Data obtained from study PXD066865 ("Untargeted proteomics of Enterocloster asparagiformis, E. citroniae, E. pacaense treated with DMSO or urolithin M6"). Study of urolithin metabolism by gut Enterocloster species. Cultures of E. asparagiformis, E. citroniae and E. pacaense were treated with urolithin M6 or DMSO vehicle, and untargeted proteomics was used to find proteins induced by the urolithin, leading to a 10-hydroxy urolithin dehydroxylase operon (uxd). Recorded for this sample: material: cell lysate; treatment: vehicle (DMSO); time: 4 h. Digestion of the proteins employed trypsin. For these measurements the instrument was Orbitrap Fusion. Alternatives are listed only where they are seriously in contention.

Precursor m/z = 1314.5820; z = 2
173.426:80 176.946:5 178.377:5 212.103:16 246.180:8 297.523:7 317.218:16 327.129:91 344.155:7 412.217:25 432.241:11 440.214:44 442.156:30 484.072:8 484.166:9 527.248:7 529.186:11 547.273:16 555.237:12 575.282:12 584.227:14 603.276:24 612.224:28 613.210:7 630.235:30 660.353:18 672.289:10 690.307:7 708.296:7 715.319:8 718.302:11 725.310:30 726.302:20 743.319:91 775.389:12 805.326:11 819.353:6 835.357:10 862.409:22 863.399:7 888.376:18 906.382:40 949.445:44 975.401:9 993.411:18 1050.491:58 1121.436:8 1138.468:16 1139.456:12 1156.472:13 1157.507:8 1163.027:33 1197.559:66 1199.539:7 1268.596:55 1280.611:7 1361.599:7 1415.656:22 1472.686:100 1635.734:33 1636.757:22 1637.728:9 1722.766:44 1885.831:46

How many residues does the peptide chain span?
24 residues in total.

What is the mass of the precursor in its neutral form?
Result 2627.149 Da; calc: (m/z − 1.00728) × 2.

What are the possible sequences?
TSDPNDIYSYGFAFTSSDLDDAVK
Certainty: high
Other contenders: none close

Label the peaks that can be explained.
* 1472.686 = y14
* 743.319 = b7
* 327.129 = internal DPN
* 1197.559 = y11
* 1050.491 = y10
* 1268.596 = y12
* 1885.831 = y17
* 1722.766 = y16
* 949.445 = y9
* 440.214 = internal PNDI
* 906.382 = b8
* 1163.027 = y21++
* 1635.734 = y15
* 630.235 = b6
* 442.156 = internal DPND
* 725.310 = b7-H2O
* 612.224 = b6-H2O
* 603.276 = internal PNDIY
* 862.409 = y8
* 1415.656 = y13
* 660.353 = y6
* 993.411 = b9
* 888.376 = b8-H2O
* 547.273 = y5
* 1138.468 = b10-H2O
* 317.218 = y3
* 212.103 = internal PN
* 1156.472 = b10
* 775.389 = y7
* 1139.456 = b10-NH3
* 432.241 = y4
* 975.401 = b9-H2O
* 246.180 = y2
* 715.319 = a7
* 527.248 = internal IYSY
* 613.210 = b6-NH3
* 690.307 = internal PNDIYS

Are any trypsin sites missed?
No missed sites.

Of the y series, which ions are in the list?
y2, y3, y4, y5, y6, y7, y8, y9, y10, y11, y12, y13, y14, y15, y16, y17 and y21.